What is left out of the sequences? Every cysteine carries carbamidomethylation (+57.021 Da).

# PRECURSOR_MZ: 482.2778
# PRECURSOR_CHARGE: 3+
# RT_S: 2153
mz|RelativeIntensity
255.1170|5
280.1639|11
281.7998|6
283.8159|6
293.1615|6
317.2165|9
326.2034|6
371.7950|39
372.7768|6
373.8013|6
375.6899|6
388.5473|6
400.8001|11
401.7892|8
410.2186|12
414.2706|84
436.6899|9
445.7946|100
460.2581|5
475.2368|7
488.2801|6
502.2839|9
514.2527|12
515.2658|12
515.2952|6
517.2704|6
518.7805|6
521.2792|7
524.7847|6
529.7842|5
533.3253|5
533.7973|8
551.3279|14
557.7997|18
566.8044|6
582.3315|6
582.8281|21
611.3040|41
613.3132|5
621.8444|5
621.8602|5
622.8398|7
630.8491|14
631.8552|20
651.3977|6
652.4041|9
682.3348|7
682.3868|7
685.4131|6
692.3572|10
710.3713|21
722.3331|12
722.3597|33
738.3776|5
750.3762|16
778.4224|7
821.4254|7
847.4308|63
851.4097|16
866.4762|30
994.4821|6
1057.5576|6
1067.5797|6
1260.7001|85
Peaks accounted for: y3 (317.22); y4 (414.27); y5 (551.33); y8 (866.48); y10(2+) (533.80); y11(2+) (582.33); y12 (1260.70); y12(2+) (630.85); y10-H2O(2+) (524.78); y12-H2O(2+) (621.84); int(PSLTD) (514.25); int(PPSLTD) (611.30)
Peptide: LAPPSLTDVHPLGK (almost certain, 99%)
PTMs: none | Monoisotopic mass: 1443.8086 Da | Error: +2.1 ppm | Matched intensity: 33% | Bonds covered: 7 of 13 | Source protein: glutathione transferase (CCNA_03185, A0A0H3CBN5) | Taxon: Caulobacter vibrioides

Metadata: The sample was taken from Caulobacter vibrioides NA1000. Digestion protease: trypsin. Spectrometer: timsTOF Pro.